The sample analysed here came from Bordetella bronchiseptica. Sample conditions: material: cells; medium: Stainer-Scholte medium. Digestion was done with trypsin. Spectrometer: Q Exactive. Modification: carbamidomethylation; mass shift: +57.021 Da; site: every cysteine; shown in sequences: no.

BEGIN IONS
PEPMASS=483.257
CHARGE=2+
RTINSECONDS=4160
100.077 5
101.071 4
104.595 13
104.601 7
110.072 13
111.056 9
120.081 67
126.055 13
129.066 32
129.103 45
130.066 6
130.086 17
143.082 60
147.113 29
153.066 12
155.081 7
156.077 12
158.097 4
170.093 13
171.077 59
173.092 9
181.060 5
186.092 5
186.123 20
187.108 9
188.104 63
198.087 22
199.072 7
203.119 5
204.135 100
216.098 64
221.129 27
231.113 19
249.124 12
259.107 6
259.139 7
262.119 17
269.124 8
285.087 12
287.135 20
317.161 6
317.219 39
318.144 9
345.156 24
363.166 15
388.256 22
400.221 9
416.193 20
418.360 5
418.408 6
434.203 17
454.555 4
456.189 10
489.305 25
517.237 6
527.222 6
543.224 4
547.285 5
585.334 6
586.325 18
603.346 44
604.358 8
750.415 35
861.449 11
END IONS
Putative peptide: NTFNTAIGK (0.99)
Modified residues: none; Molecular formula: C42H68N12O14; Matched intensity: 67%; Bonds covered: 7 of 8; From protein: Leucine-specific-binding protein LivK (L490_2724, A0ABR4RJF3); Protein positions: 335-343; Organism: Bordetella bronchiseptica; Observed mass: 964.499 Da
Assignments: 120.081 is imm(F), 129.103 is y(1)-H2O, 130.086 is y(1)-NH3, 147.113 is y(1), 155.081 is int(TA-H2O), 173.092 is int(TA), 186.123 is y(2)-H2O, 187.108 is y(2)-NH3, 188.104 is a(2), 198.087 is b(2)-H2O, 199.072 is b(2)-NH3, 204.135 is y(2), 216.098 is b(2), 221.129 is int(TF-CO), 231.113 is int(TF-H2O), 249.124 is int(TF), 262.119 is int(FN), 269.124 is int(NTA-H2O), 287.135 is int(NTA), 317.219 is y(3), 345.156 is b(3)-H2O, 363.166 is b(3), 388.256 is y(4), 400.221 is int(NTAI), 434.203 is int(FNTA), 489.305 is y(5), 585.334 is y(6)-H2O, 586.325 is y(6)-NH3, 603.346 is y(6), 750.415 is y(7)